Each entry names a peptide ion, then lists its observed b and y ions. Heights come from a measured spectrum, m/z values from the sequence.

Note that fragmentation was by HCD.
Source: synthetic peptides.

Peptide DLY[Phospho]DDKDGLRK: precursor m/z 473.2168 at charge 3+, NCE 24
229.12 8.0 b2
237.16 4.0 y4^2
294.68 1.0 y5^2
358.72 4.0 y6^2
416.24 10.0 y7^2
472.15 2.0 b3
473.75 7.0 y8^2
587.17 3.0 b4
588.35 5.0 y5
595.27 100.0 y9^2
636.27 1.0 b10^2
651.81 3.0 y10^2
702.20 2.0 b5
945.32 1.0 b7

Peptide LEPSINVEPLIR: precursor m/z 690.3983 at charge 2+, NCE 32
175.12 20.0 y1
243.13 23.0 b2
288.20 3.0 y2
427.22 1.0 b4
477.29 1.0 y8^2
498.34 59.0 y4
569.33 100.0 y10^2
627.38 53.0 y5
633.86 2.0 y11^2
726.45 36.0 y6
840.49 81.0 y7
953.58 30.0 y8
1040.61 33.0 y9
1137.66 47.0 y10

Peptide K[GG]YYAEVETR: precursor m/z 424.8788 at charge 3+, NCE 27
136.07 66.0 Y immonium
175.12 12.0 y1
252.64 10.0 y4^2
276.17 56.0 y2
285.14 2.0 b3^2
320.66 2.0 b4^2
385.18 2.0 b5^2
405.21 100.0 y3
406.21 45.0 b2
434.21 2.0 y7^2
504.28 89.0 y4
569.27 49.0 b3
633.32 51.0 y5
640.31 38.0 b4
704.36 34.0 y6
769.35 43.0 b5
867.42 4.0 y7
868.42 6.0 b6
1030.48 1.0 y8

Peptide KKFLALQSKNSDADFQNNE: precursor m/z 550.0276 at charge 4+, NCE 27
129.10 36.2 b2^2
148.06 40.4 y1
262.10 10.6 y2
351.24 8.5 b6^2
376.15 2.1 y3
415.27 8.5 b7^2
454.26 6.4 b12^3
477.94 6.4 b13^3
516.28 55.3 b14^3
517.35 4.3 b4
565.30 25.5 b15^3
607.99 12.8 b16^3
646.00 19.2 b17^3
680.88 10.6 b12^2
684.02 8.5 b18^3
701.47 4.3 b6
716.40 12.8 b13^2
773.91 100.0 b14^2
847.45 25.5 b15^2
911.48 12.8 b16^2
968.50 4.3 b17^2